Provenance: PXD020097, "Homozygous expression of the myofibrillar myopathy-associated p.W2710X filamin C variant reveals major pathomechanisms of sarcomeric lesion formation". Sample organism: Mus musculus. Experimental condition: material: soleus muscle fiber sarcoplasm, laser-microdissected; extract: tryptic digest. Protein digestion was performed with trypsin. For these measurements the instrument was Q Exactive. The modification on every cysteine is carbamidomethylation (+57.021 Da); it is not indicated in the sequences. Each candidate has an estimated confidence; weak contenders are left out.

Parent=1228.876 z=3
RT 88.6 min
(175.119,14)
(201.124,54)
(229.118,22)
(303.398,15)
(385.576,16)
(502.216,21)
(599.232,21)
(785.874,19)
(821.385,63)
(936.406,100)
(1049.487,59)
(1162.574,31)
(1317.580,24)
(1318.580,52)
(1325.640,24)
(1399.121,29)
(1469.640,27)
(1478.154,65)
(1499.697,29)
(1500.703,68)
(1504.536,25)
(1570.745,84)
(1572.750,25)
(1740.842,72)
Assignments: y1 +R = 175.119, y6 = 821.385, y7 +D = 936.406, y8 +I = 1049.487, y9 +L = 1162.574, y10 +Y = 1325.640, y12 +SS = 1499.697, y13 +A = 1570.745, y13 2+ = 785.874, y15 +GI = 1740.842, y23 2+ = 1317.580, y24 2+ +Y = 1399.121, y26 2+ +GT = 1478.154, b2 +DL = 229.118, b5 +GTD = 502.216, y26-NH3 2+ = 1469.640, b6-H2O = 599.232, a2 = 201.124
Match: DLGTDDLGTYSCDVTDTDGIASSYLIDEEEMKR, probability 90%
Monoisotopic mass: 3683.5978 Da
Explained intensity: 79%
Bonds covered: 14 of 32
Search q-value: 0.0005
Residues the ladder does not order: D1-L2, G3-D5, D6-L7, G8-T9, S11-D18, G19-I20, E28-K32